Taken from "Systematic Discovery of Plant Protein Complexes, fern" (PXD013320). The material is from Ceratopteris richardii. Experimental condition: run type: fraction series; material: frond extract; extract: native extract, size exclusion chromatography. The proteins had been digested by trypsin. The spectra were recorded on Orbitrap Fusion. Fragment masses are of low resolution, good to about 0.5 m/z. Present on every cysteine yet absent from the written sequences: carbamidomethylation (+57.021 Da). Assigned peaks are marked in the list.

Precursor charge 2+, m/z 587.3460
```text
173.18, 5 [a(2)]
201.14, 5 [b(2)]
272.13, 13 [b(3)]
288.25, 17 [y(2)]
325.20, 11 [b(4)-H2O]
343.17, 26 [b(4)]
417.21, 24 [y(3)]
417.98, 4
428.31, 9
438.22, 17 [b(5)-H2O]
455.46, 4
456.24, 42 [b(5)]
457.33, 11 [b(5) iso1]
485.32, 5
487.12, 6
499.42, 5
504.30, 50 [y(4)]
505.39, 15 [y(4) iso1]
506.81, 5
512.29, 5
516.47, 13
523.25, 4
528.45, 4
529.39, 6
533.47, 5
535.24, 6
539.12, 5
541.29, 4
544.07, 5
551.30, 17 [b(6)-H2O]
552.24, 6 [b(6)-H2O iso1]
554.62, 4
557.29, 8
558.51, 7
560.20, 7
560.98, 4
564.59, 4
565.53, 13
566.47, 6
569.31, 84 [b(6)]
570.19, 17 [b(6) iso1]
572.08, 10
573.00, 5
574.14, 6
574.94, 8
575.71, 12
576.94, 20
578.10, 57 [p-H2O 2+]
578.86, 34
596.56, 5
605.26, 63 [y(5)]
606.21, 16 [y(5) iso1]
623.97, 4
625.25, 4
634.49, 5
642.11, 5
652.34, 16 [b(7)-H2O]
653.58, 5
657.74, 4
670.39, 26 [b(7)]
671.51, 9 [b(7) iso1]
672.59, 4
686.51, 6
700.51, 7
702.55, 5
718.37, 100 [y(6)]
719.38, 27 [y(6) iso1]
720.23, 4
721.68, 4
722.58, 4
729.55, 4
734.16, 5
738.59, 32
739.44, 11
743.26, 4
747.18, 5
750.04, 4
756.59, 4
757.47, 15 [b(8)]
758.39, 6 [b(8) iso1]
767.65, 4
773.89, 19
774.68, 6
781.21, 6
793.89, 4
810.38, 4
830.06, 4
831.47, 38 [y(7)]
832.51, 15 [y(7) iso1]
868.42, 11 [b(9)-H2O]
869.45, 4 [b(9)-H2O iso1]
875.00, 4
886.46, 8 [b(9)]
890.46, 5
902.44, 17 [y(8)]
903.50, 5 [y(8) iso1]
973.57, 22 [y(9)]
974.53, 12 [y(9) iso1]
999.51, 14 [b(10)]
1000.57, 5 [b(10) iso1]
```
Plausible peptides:
#1 SLAAILTSELR	99%
Modified residues: none; Elemental formula: C51H92N14O17; Bond coverage: 9 of 10; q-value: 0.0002; Source protein: FAD-binding domain-containing protein (KP509_01G049400, A0A8T2VG08); Organism: Ceratopteris richardii; Stretches of unproven order: S1-L2